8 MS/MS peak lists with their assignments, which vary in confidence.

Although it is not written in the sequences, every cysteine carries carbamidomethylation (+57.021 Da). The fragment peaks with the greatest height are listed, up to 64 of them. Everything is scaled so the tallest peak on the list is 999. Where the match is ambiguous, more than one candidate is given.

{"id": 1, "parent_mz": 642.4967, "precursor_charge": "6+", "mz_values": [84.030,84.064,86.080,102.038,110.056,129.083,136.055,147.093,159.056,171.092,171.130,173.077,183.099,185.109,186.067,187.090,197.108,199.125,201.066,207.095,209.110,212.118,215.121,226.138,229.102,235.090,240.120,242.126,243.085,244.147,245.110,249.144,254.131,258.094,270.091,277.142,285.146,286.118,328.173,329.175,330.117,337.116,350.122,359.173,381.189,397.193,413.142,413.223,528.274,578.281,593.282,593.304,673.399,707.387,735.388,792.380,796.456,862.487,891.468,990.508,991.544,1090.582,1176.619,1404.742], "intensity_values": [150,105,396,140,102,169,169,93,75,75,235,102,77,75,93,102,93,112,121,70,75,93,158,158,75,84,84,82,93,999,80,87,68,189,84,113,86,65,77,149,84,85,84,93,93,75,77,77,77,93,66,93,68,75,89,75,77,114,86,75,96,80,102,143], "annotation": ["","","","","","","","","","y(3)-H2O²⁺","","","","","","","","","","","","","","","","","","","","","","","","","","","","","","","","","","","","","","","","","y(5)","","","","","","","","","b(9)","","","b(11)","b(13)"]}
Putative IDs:
* VVELAHFHGVSVEAELGTVGGQEDDVIAEGVIYADPK [60%]

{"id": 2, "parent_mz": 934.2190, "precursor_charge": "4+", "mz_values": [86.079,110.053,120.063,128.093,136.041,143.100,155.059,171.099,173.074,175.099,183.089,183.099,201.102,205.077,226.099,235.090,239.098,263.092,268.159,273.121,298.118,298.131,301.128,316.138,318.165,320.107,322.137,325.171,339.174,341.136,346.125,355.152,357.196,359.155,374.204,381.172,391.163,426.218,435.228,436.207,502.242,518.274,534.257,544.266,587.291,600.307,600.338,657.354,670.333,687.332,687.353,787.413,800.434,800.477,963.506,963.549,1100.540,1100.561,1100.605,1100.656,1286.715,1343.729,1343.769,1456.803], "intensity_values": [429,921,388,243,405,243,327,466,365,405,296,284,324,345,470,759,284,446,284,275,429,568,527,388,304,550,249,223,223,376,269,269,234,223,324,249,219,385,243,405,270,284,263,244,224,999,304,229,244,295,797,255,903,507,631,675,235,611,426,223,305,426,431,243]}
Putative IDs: unassigned

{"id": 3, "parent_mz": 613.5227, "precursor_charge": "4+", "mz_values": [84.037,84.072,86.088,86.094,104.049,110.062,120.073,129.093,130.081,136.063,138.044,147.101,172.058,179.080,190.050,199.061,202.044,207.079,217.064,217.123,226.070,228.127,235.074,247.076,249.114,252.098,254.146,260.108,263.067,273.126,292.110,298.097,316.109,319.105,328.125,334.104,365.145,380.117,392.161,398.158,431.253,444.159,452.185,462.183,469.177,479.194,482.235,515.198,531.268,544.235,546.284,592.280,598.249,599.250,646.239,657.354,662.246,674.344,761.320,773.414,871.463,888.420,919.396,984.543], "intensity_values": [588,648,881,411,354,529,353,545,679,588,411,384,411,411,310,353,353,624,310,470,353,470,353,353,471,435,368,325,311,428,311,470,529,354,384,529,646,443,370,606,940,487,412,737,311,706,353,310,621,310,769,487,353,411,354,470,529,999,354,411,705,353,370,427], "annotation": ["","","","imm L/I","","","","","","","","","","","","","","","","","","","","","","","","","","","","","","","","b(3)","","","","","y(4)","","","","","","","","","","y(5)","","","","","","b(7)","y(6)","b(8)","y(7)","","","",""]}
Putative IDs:
* AM(+15.99)DAEAGVMIS(+79.97)ASHNPVQDNGIK [55%]
* AM(+15.99)DAEAGVMISAS(+79.97)HNPVQDNGIK [25%]
* AMDAEAGVM(+15.99)IS(+79.97)ASHNPVQDNGIK [5%]
Same sequence; the site is what is uncertain.
Taxon: Bacillus subtilis

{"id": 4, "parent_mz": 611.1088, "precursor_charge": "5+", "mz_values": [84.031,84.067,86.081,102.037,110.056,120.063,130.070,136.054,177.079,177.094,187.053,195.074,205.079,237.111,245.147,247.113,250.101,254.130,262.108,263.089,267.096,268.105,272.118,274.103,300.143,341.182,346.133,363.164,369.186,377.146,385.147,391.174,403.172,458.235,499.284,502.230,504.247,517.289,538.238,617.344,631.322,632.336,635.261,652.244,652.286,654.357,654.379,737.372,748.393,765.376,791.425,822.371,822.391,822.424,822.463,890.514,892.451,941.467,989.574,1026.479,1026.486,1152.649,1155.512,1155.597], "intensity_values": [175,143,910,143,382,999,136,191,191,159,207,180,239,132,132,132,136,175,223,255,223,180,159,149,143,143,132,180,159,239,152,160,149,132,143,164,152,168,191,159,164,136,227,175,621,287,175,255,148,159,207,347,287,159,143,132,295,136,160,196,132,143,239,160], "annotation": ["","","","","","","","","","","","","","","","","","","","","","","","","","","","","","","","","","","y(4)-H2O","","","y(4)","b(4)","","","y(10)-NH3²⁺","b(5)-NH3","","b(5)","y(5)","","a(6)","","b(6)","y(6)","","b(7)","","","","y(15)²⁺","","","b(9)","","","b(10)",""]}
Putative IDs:
* DRHENIGFGEIGFDALQYVVHHEQLK [90%]
Calculated mass: 3050.4999 Da; Intensity explained: 25%; Bonds covered: 10 of 25; Taxon: Bacillus subtilis

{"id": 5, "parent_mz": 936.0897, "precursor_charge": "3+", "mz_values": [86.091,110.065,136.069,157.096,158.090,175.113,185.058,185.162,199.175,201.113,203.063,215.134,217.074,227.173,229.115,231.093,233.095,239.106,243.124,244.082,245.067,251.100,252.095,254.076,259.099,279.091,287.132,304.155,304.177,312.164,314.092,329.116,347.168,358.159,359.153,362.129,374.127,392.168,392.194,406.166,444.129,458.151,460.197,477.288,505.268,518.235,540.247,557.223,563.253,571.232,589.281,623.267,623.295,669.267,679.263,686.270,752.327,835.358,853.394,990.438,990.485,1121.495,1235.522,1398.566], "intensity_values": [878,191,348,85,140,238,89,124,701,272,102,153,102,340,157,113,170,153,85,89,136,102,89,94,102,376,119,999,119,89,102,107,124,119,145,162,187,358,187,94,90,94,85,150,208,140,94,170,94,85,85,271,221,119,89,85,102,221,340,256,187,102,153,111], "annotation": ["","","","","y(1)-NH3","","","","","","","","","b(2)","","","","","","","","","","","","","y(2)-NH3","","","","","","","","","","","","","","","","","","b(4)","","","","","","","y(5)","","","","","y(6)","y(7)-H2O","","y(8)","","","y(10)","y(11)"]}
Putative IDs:
* IIYDIESDSGVDTYNMHTEGFDER [90%]
Calculated mass: 2805.2076 Da; Intensity explained: 16%; Bonds covered: 7 of 23; Taxon: Bacillus subtilis

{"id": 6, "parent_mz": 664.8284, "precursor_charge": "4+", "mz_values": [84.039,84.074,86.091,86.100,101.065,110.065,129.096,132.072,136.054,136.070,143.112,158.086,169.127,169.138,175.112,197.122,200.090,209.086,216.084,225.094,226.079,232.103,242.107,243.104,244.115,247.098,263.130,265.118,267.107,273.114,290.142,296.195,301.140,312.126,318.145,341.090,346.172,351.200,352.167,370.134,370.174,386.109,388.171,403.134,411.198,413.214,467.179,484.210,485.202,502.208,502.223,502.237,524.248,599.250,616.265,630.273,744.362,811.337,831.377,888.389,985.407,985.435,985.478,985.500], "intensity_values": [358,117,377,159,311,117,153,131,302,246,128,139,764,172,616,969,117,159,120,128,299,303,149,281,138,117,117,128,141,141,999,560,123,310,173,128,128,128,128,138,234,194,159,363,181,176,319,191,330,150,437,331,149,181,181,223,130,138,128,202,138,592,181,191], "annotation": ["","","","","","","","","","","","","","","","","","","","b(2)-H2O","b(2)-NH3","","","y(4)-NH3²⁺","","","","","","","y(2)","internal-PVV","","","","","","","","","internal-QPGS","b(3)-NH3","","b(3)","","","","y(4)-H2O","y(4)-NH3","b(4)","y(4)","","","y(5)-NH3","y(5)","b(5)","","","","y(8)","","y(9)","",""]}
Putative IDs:
* NQCVQLGIPVVYTAQPGSQNPDDR [90%]
Calculated mass: 2655.2711 Da; Intensity explained: 35%; Bonds covered: 8 of 23; Taxon: Bacillus subtilis

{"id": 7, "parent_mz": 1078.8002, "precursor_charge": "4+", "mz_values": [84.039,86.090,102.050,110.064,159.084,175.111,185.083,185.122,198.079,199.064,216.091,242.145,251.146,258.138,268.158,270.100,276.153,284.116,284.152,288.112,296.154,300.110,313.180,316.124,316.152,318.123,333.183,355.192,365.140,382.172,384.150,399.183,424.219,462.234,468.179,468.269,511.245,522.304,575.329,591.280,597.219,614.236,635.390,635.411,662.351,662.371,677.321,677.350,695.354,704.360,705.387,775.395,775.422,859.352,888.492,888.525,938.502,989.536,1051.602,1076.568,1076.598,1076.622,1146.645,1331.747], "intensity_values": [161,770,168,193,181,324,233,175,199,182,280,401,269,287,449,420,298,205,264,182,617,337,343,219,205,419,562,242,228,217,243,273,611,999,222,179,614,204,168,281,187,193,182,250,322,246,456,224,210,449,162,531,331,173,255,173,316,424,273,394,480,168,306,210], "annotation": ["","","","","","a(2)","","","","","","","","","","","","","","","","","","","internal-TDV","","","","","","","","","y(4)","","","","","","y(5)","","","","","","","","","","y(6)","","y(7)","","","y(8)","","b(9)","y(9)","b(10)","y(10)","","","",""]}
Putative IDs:
* TTDVTGIIHLPEGVEMVMPGDNTEMNVELISTIAIEEGTR [60%]

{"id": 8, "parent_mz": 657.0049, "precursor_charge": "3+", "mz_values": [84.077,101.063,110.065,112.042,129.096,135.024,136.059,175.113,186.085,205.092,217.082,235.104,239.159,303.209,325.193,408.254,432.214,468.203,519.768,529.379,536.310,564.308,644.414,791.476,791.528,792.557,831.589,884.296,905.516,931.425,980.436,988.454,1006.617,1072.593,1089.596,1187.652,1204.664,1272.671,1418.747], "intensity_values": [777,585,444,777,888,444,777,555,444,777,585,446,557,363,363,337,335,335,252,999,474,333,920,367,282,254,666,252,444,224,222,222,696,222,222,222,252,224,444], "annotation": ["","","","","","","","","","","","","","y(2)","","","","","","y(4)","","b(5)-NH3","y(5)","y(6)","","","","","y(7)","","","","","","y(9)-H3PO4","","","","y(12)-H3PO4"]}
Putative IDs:
* KQPVQSNTT(+79.97)NFDILKR [50%]
* KQPVQSNT(+79.97)TNFDILKR [30%]
* KQPVQS(+79.97)NTTNFDILKR [10%]
Same sequence; the site is what is uncertain.
Taxon: Bacillus subtilis

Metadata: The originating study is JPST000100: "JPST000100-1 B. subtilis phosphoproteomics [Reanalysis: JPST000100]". Species of origin: Bacillus subtilis. Cleaved with trypsin. The measurements were made on TripleTOF 5600.